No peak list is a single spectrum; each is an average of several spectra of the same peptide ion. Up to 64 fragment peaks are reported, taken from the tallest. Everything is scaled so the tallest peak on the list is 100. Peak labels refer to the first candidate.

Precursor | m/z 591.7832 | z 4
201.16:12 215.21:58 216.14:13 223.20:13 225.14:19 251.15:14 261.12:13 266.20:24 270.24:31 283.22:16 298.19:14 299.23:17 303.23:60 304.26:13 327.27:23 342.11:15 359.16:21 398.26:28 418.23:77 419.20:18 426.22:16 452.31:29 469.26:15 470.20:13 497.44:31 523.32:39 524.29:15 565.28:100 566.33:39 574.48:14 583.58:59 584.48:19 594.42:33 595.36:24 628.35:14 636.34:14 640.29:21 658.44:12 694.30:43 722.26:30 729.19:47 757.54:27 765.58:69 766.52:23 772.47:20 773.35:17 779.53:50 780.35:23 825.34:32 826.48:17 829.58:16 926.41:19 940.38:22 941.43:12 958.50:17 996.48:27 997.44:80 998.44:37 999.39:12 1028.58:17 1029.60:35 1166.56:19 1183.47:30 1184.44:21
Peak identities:
270.24 b3
283.22 y5^2+
303.23 y3
398.26 a5
418.23 y4
419.20 y4 iso1
426.22 b5
497.44 b6
565.28 y5
566.33 y5 iso1
628.35 b7
694.30 y6
772.47 b9
825.34 y7
826.48 y7 iso1
940.38 y8
941.43 y8 iso1
997.44 y9
1183.47 y10
1184.44 y10 iso1
Call: VAVVGAMSGPIAQWGDMEFN(deam)GAR
Confidence: 99%
Calculated mass: 2363.1038 Da | Share of listed intensity explained: 40% | Bonds covered: 13 of 22 | Species: Escherichia coli | Stretches of unproven order: V1-V3, V4-G5, S8-G9, P10-Q13, G21-R23

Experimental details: The sample under study is from Escherichia coli. Fragmentation method: HCD. Fragments were measured at unit resolution, so match them within 0.5 m/z.